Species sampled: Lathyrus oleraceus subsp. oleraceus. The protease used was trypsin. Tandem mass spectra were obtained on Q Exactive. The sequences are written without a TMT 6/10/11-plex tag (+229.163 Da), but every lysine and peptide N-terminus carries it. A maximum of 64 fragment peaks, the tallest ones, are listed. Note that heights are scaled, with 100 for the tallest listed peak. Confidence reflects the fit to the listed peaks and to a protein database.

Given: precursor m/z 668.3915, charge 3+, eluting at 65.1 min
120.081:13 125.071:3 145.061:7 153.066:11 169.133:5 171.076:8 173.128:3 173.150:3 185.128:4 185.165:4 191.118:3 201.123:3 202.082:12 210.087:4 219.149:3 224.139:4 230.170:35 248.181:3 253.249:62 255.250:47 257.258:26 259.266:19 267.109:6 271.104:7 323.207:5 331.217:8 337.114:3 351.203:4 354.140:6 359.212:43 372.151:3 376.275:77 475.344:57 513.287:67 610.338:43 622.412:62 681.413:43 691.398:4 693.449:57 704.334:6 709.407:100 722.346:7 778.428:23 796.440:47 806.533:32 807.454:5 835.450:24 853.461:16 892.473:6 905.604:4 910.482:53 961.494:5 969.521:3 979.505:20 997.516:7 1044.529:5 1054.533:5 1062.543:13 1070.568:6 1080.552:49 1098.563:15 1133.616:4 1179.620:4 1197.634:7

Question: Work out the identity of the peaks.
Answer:
120.08 F immonium
145.06 int SG
173.13 int TV-CO
185.13 int IA
201.12 int TV
202.08 int SGG
230.17 cleaved tag
331.22 a1
351.20 int PGPV
359.21 b1
376.28 y1
475.34 y2
513.29 b3
610.34 b4
622.41 y3
681.41 a5
691.40 b5-H2O
693.45 y4
709.41 b5
778.43 b6-H2O
796.44 b6
806.53 y5
835.45 b7-H2O
853.46 b7
892.47 b8-H2O
905.60 y6
910.48 b8
969.52 a9
979.51 b9-H2O
997.52 b9
1070.57 a10
1080.55 b10-H2O
1098.56 b10
1179.62 b11-H2O
1197.63 b11

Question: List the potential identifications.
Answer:
  EPGPVSGGSTVIAFVK (confident)

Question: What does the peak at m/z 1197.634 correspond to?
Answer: The peak at m/z 1197.634 is the ion b11, which here means the first 11 residues (EPGPVSGGSTV), charge 1+.